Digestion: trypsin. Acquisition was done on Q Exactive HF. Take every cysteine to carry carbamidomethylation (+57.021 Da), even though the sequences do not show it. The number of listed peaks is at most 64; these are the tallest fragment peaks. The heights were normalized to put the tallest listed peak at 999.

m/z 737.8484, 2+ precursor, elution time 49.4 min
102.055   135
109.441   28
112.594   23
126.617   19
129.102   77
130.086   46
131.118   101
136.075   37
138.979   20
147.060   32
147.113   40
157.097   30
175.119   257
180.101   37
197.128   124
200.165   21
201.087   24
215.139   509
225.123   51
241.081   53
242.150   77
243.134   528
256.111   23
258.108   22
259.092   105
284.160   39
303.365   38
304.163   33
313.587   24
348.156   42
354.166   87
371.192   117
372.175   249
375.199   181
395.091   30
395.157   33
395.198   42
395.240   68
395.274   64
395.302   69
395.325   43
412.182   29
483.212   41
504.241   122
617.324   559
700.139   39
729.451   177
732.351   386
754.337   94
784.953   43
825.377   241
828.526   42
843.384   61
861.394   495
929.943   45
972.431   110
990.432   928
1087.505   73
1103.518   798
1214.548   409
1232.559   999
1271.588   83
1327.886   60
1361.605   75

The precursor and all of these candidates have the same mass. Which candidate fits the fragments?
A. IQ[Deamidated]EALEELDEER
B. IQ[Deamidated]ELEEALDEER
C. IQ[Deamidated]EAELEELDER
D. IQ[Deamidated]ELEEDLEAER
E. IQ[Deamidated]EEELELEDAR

Candidate D, IQ[Deamidated]ELEEDLEAER. Matched fragment ions of the b and y series: 7 for A, 10 for B, 7 for C, 13 for D and 7 for E.

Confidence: confident, 99%
Ions assigned:
  175.119 y1
  304.163 y2
  375.199 y3
  504.241 y4
  617.324 y5
  732.351 y6
  861.394 y7
  990.432 y8
  1103.518 y9
  1232.559 y10
  1361.605 y11
  243.134 b2
  372.175 b3
  843.384 y7-H2O
  972.431 y8-H2O
  1214.548 y10-H2O
  225.123 b2-H2O
  354.166 b3-H2O
  215.139 a2
  201.087 EA internal
  241.081 Q[Deamidated]E-H2O internal
  259.092 Q[Deamidated]E internal
  102.055 imm. E